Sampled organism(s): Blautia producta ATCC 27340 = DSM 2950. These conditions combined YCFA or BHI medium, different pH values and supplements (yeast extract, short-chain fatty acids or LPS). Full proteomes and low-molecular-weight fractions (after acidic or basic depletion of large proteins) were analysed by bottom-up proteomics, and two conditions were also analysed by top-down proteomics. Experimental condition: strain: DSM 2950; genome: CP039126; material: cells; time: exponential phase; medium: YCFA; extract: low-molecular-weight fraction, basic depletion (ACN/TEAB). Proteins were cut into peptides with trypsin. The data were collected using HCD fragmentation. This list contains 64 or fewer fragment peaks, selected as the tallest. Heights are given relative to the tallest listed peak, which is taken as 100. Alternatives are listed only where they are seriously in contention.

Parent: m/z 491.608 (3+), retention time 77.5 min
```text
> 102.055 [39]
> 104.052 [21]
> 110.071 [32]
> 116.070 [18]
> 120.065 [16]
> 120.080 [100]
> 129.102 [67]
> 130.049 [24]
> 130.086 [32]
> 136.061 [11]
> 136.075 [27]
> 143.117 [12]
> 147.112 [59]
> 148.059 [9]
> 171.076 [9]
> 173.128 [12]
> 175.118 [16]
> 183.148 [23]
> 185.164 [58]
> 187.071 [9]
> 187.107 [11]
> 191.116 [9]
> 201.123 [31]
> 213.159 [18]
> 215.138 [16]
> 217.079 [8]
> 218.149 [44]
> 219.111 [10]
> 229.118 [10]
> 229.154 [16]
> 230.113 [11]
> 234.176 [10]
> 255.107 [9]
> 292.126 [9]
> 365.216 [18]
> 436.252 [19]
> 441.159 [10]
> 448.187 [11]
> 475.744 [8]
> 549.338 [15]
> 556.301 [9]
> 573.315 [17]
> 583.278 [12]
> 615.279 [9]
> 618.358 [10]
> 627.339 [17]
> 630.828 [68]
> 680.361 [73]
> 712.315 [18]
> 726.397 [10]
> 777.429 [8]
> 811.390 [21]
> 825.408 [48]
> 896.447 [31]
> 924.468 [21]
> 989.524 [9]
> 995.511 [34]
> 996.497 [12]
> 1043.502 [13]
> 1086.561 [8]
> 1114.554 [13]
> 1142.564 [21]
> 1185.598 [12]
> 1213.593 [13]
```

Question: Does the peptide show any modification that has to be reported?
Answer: None to report.

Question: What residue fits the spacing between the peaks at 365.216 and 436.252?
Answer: The step is 71.036; alanine (A) has residue mass 71.037 and matches it.

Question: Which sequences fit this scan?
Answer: IVDRPDEVLAFAK
Estimated confidence: secure

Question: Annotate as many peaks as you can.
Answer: F immonium 120.080, y12^2+ 680.361, y11^2+ 630.828, y1-H2O 129.102, y1 147.112, a2 185.164, b7 825.408, y2 218.149, E immonium 102.055, y1-NH3 130.086, y2-NH3 201.123, b8 924.468, y4 436.252, b2 213.159, y3 365.216, y10^2+ 573.315, y5 549.338, int(AF) 219.111, int(EV) 229.118, y9 989.524, int(AF-CO) 191.116

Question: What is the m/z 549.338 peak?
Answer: m/z 549.338, ion y5, the last 5 residues (LAFAK), charge 1+.

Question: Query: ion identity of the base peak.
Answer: The peak at m/z 120.080 comes from F immonium, that is, the immonium ion of phenylalanine.